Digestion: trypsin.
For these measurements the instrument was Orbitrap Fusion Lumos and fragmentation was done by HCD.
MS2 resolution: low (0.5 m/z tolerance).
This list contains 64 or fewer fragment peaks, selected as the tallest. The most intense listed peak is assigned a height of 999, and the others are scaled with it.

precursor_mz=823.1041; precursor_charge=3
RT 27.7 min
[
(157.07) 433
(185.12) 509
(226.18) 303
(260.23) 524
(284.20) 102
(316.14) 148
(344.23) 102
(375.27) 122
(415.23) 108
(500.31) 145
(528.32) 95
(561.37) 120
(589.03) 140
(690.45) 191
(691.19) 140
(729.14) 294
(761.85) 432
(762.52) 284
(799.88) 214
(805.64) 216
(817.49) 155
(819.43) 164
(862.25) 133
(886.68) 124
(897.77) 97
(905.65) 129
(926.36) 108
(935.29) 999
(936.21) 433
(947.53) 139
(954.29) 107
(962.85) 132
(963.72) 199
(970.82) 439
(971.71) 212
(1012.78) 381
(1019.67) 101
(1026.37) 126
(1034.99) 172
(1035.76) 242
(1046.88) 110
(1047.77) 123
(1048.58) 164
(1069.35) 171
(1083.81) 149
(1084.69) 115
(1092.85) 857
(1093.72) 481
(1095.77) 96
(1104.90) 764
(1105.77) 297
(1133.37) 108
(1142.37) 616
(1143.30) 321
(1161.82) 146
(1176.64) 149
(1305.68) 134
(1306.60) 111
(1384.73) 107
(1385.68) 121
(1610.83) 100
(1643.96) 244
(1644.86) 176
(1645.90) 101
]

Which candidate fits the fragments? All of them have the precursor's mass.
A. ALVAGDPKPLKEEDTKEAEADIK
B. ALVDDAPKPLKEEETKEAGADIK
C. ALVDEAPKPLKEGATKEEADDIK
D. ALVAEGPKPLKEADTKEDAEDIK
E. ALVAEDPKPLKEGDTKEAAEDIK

Answer: C
Per candidate, the matched b and y ions number 10 for A, 11 for B, 23 for C, 13 for D and 15 for E.

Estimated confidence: very strong
Peak identities:
935.29: y17++
1092.85: y20++
1104.90: b21++
1142.37: y21++
260.23: y2
185.12: b2
970.82: y18++
157.07: a2
761.85: y21+++
729.14: y20+++
1643.96: y15
799.88: y22+++
690.45: y6
1644.86: y15 M+1
1034.99: y19++
1048.58: y9
819.43: y7
817.49: p-H2O+++
1083.81: y20-H2O++
1176.64: y11
500.31: a5
589.03: y11++
947.53: y8
1305.68: y12
886.68: y16++
375.27: y3
561.37: y5
1306.60: y12 M+1
1133.37: y21-H2O++
954.29: b18++
284.20: b3
1095.77: b21-H2O++
528.32: b5